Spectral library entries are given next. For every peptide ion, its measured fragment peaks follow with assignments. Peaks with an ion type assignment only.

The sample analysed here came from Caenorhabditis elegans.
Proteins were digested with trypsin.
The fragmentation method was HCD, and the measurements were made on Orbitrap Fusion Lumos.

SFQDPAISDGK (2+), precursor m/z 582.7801
120.081 36 imm. F
129.103 62 y1-18
147.113 67 y1
204.135 108 y2
207.114 817 a2
235.109 149 b2
244.094 216 internal QD
284.126 48 internal DPA
319.163 72 y3
344.190 133 y7^2
391.165 67 internal FQD
406.197 382 y4
456.727 93 y9-18^2
484.242 73 internal PAISD
519.280 143 y5
590.323 60 y6
669.365 78 y7-18
687.372 999 y7
802.400 299 y8
912.441 58 y9-18
913.433 245 y9-17
930.461 183 y9
Probability: 99%

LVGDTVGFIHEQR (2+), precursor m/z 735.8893
175.120 95 y1
185.166 556 a2
213.161 235 b2
217.083 54 internal DT
256.095 64 internal GDT-18
267.113 31 internal HE
270.184 44 b3
272.128 55 internal VGD
274.105 119 internal GDT
286.149 43 y2-17
303.179 284 y2
373.173 100 internal VGDT
385.211 55 b4
432.222 132 y3
443.734 44 y7^2
468.246 72 b5-18
486.261 94 b5
493.264 40 y8^2
543.790 52 y9^2
544.293 57 y9^2 isotope
552.257 59 y4-17
569.283 324 y4
601.307 47 y10^2
621.311 56 y11-17^2
629.818 144 y11^2
630.318 215 y11^2 isotope
682.367 231 y5
829.431 150 y6
869.435 61 y7-17
886.456 999 y7
985.523 302 y8
986.529 318 y8 isotope
1086.572 272 y9
1087.574 275 y9 isotope
1201.603 69 y10
1240.597 38 y11-18
1241.611 76 y11-17
1258.620 576 y11
Probability: 99%